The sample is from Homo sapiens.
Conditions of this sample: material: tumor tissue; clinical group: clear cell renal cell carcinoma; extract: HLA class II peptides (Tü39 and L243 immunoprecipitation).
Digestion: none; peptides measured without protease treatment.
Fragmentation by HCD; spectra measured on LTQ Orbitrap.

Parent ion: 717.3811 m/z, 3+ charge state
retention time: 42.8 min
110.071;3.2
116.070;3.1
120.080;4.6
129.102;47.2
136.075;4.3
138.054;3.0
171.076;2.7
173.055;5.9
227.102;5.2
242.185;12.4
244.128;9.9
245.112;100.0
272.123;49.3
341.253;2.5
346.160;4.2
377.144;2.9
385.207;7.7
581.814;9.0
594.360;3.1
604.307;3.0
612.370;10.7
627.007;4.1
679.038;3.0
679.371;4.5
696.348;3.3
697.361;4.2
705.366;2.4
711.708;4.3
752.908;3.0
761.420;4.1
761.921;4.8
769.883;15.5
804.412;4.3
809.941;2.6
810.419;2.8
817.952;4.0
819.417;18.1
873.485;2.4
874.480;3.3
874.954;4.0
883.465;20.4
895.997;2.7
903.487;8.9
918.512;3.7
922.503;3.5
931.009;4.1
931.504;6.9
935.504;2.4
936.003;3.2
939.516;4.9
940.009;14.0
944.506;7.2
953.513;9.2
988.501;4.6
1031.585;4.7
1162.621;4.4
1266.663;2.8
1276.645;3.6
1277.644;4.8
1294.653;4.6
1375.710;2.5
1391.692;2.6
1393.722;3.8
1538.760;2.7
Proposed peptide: DGVIKVFNDMKVRKSSTPE (prob. 0.99)
Molecular formula: C93H156N26O30S | Mass error: +0.6 ppm | Intensity explained: 75% | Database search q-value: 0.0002 | From protein: Cofilin-1 (CFL1, P23528) | Location: 9-27 | Species: Homo sapiens | Order not fixed by the main ion series: R13-S16, P18-E19
Assignments: 120.080: immonium F | 173.055: b2 | 227.102: y2-H2O | 242.185: internal-IK | 244.128: a3 | 245.112: y2 | 272.123: b3 | 341.253: internal-VIK | 346.160: y3 | 377.144: internal-FND | 385.207: b4 | 581.814: y10++ | 594.360: b6-H2O | 612.370: b6 | 627.007: y16+++ | 679.038: y18+++ | 679.371: y18+++ 13C | 696.348: y12++ | 711.708: parent-NH3+++ | 769.883: y13++ | 804.412: y7 | 810.419: y14-H2O++ | 819.417: y14++ | 873.485: b8 | 874.954: y15-NH3++ | 883.465: y15++ | 903.487: y8 | 931.009: y16-H2O++ | 931.504: y16-H2O++ 13C | 940.009: y16++ | 944.506: b17-H2O++ | 953.513: b17++ | 988.501: b9 | 1031.585: y9 | 1162.621: y10 | 1277.644: y11 | 1391.692: y12 | 1538.760: y13